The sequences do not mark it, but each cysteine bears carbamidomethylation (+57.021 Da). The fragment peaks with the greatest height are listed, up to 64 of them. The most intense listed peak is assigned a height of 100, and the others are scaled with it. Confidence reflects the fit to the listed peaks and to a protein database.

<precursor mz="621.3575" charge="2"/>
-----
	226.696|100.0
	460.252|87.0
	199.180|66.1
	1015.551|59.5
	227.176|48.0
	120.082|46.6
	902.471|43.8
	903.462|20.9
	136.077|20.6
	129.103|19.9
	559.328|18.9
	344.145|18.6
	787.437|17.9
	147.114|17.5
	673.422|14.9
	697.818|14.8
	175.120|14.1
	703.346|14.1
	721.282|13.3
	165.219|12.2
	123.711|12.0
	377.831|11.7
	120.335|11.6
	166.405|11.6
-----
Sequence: LLLDDLVPTSR [99%]
PTMs: none | Matched intensity: 52% | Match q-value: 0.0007 | Source protein: rRNA methyltransferase 1, mitochondrial (MRM1, Q6IN84) | Protein's organism: Homo sapiens | Precursor neutral mass: 1240.700 Da
Identified fragments: 175.120 (y1); 460.252 (y4); 559.328 (y5); 787.437 (y7); 902.471 (y8); 1015.551 (y9); 227.176 (b2); 199.180 (a2); 344.145 (int(LDD))

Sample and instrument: organism=Homo sapiens. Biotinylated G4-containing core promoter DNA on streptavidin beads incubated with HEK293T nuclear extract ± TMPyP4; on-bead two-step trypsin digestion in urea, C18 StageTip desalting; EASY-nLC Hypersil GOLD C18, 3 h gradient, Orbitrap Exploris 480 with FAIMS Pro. The sample: strain: HEK293T; material: nuclear extract; extract: pull-down with biotinylated G4-containing core promoter DNA; treatment: TMPyP4; dose: 20 µM. Digestion was done with trypsin. Precursors were fragmented using HCD; instrument: Orbitrap Exploris 480.